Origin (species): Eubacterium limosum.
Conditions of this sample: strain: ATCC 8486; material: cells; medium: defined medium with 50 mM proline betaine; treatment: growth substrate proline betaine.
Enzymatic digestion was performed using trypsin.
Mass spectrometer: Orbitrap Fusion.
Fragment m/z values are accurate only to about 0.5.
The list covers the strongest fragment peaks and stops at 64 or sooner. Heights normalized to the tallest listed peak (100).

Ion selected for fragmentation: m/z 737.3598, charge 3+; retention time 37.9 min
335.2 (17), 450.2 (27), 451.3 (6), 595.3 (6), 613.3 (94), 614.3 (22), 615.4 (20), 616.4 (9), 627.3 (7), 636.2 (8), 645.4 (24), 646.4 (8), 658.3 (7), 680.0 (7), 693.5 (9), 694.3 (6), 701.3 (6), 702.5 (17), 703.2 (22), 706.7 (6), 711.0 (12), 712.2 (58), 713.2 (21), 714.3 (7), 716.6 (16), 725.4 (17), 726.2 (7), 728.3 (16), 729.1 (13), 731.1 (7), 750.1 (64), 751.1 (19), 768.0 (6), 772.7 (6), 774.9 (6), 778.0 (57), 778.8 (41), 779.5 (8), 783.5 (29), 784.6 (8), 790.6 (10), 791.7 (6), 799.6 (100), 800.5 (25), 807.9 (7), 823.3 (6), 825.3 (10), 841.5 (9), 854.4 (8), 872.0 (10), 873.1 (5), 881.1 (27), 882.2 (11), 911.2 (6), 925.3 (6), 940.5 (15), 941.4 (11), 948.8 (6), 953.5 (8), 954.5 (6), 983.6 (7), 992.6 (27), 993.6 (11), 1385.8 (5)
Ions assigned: 335.2 = y2; 450.2 = y3; 613.3 = y4; 712.2 = y5; 825.3 = y6; 953.5 = y7; 636.2 = y10 2+; 783.5 = y13 2+; 992.6 = y17 2+; 645.4 = b6; 841.5 = b8; 940.5 = b9; 1385.8 = b13; 693.5 = b13 2+; 750.1 = b14 2+; 799.6 = b15 2+; 881.1 = b16 2+; 595.3 = y4-H2O; 983.6 = y17-H2O 2+; 790.6 = b15-H2O 2+; 872.0 = b16-H2O 2+; 451.3 = y3 13C; 614.3 = y4 13C; 646.4 = b6 13C; 713.2 = y5 13C; 941.4 = b9 13C; 954.5 = y7 13C
Rank 1: LLSEMAPVVGMEQLVYDC[+57.0215]R
Certainty: very strong
Modifications: carbamidomethylation on C18
Chemical formula: C95H156N24O30S3
Mass error: -0.3 ppm
Share of listed intensity explained: 59%
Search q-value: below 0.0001
Precursor neutral mass: 2209.058 Da
Order taken from the database: S3-A6, P7-V8, G10-E12, C18-R19